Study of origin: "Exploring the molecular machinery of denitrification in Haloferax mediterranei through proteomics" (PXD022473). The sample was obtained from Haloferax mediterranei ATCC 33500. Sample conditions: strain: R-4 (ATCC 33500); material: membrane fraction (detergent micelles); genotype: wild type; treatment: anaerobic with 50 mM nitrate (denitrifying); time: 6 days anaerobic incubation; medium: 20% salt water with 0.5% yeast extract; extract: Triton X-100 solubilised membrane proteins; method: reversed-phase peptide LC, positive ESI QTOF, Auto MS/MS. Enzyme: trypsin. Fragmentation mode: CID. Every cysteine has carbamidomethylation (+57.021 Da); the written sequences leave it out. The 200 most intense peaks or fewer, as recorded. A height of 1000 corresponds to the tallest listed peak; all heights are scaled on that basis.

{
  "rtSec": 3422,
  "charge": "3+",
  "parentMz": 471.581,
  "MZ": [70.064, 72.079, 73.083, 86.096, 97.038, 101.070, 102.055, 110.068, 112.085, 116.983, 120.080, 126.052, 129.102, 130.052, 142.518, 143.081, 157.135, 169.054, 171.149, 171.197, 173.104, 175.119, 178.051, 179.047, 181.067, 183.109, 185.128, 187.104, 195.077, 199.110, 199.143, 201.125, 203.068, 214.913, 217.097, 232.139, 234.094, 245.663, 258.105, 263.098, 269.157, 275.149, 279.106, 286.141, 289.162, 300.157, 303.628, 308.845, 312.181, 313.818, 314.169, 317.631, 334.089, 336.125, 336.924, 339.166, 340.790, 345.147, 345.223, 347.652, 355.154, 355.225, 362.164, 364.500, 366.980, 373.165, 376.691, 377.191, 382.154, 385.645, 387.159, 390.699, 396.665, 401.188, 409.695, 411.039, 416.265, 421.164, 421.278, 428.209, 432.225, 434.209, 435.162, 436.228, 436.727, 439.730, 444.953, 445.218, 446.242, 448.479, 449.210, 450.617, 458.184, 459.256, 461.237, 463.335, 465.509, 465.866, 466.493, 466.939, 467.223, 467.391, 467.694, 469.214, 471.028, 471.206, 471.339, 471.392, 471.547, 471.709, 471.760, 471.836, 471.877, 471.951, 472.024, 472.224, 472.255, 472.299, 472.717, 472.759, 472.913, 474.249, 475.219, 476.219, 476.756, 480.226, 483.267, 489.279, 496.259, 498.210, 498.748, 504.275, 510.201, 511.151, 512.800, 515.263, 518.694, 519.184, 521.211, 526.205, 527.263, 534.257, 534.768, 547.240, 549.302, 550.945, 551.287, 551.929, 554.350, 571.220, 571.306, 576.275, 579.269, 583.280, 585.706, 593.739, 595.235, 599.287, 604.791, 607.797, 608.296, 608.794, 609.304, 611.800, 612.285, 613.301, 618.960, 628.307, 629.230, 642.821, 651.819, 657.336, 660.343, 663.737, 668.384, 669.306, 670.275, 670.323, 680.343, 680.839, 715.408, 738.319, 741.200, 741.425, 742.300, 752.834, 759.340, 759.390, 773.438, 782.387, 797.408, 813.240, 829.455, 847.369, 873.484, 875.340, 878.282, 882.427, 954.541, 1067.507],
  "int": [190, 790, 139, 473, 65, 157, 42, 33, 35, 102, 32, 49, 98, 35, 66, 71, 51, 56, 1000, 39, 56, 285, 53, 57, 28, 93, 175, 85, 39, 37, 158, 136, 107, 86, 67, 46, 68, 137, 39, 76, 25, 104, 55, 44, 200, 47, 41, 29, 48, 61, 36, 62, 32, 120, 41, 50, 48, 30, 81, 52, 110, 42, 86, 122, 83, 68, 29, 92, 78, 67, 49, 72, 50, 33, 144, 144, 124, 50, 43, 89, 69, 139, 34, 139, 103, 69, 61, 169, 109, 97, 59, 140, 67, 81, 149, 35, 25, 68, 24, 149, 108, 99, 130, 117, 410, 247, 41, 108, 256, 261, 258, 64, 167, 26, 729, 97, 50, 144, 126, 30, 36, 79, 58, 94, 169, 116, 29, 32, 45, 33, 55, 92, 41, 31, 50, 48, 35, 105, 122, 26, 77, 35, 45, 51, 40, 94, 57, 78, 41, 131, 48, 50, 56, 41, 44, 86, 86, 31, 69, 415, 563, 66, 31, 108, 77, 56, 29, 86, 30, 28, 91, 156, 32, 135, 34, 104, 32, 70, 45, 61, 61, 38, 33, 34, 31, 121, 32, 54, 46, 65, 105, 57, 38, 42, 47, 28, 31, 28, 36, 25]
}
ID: VVFDVALGHADNR (99%)
Molecular formula: C62H97N19O19; Monoisotopic mass: 1411.7208 Da; Bonds covered: 10 of 12; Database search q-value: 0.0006; Observed mass: 1411.721 Da; Order not shown by the fragments: V5-A6, A10-D11
Peaks accounted for: immonium V = 72.08 | immonium V+i = 73.08 | immonium L/I = 86.10 | immonium F = 120.08 | a2 = 171.15 | y1 = 175.12 | b2 = 199.14 | int DVA = 286.14 | y2 = 289.16 | y3-NH3 = 387.16 | b4 = 461.24 | y4 = 475.22 | y9²⁺ = 476.76 | y10²⁺ = 534.26 | y11-NH3²⁺ = 599.29 | y11²⁺ = 607.80 | y11²⁺+i = 608.30 | y11²⁺+2i = 608.79 | y5 = 612.29 | y12²⁺ = 657.34 | y6 = 669.31 | y7 = 782.39 | y10 = 1067.51